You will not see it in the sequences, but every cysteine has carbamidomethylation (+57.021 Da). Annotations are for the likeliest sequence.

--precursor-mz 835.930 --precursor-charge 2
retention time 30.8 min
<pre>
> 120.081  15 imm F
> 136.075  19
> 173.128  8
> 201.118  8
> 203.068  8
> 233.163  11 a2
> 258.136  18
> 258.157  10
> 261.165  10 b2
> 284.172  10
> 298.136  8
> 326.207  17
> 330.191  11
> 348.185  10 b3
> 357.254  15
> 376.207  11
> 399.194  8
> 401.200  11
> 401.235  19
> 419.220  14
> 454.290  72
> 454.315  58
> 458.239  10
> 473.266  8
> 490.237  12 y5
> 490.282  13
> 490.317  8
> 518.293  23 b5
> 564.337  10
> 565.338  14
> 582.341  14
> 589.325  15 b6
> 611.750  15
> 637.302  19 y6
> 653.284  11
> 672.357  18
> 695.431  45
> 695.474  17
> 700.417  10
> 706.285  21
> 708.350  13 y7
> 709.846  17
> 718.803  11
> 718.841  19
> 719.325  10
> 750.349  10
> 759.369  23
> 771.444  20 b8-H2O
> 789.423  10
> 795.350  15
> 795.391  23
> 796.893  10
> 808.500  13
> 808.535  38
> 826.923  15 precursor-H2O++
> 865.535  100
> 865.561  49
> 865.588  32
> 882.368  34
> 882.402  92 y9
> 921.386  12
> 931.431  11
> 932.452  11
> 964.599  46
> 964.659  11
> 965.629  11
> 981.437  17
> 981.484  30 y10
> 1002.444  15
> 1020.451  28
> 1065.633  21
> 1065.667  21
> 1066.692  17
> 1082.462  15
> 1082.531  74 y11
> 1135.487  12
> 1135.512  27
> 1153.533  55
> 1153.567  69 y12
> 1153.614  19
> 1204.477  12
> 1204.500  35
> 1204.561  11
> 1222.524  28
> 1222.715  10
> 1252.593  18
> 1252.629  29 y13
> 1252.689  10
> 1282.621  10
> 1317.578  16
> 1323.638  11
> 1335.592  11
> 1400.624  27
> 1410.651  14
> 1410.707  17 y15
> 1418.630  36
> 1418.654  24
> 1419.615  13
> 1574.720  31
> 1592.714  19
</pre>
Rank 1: FLSAVATVSSAFNSGGR
Posterior probability: 99%
Competing matches: none found
PTMs: none
Elemental formula: C73H115N21O24
Calculated monoisotopic mass: 1669.8424 Da
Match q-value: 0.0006
Source protein: Major facilitator superfamily (MFS) profile domain-containing protein (T265_14167, A0A075ACX3)
Taxon: Opisthorchis viverrini
Neutral mass: 1669.845 Da

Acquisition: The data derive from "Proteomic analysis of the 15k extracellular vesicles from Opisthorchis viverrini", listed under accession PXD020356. Sample: Opisthorchis viverrini. Sample details: material: extracellular vesicles pelleting at 15,000 g (microvesicles); extract: EV cargo (luminal) proteins. Proteins were digested with trypsin. Mass spectrometer used: TripleTOF 6600.